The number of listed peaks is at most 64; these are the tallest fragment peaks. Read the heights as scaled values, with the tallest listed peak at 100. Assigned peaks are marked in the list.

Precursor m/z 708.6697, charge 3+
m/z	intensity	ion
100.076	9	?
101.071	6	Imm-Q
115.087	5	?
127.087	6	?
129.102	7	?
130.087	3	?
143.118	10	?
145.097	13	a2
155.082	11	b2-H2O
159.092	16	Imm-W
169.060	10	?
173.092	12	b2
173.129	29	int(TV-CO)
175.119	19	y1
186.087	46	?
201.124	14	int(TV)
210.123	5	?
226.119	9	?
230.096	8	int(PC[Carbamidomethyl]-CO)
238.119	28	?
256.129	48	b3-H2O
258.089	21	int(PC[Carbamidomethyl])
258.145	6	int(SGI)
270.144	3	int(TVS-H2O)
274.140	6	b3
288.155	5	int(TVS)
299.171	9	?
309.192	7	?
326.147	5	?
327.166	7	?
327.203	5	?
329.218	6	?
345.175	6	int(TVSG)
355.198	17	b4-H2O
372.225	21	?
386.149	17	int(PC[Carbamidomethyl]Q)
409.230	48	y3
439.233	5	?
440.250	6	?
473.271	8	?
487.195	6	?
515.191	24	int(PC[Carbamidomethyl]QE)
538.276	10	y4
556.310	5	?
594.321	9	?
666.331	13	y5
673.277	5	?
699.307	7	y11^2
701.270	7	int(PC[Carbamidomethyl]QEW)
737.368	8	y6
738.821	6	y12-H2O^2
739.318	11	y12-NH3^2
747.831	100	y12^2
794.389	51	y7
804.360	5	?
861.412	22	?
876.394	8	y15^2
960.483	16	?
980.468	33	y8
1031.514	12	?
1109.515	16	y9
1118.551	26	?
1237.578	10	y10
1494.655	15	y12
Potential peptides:
#1 ATTVSGIPC[Carbamidomethyl]QEWGAQEPHR | 99%
Chemical formula: C90H138N28O30S | Monoisotopic mass: 2122.9854 Da | Mass error: +0.9 ppm | Bond coverage: 14 of 18 | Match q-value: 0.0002 | Source protein: Plasminogen (PLG, A0ABI7ZLQ3) | Position in protein: 496-514 | Species: Felis catus | Order not shown by the fragments: A1-T2, S5-I7, P17-H18

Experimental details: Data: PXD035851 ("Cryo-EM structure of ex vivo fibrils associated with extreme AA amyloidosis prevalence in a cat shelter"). Biological source: Felis catus. The sample: strain: domestic short hair; material: kidney; health: AA amyloidosis with renal failure; setting: animal shelter. Digested with trypsin. The mass spectrometer used was Q Exactive, with HCD as the fragmentation method.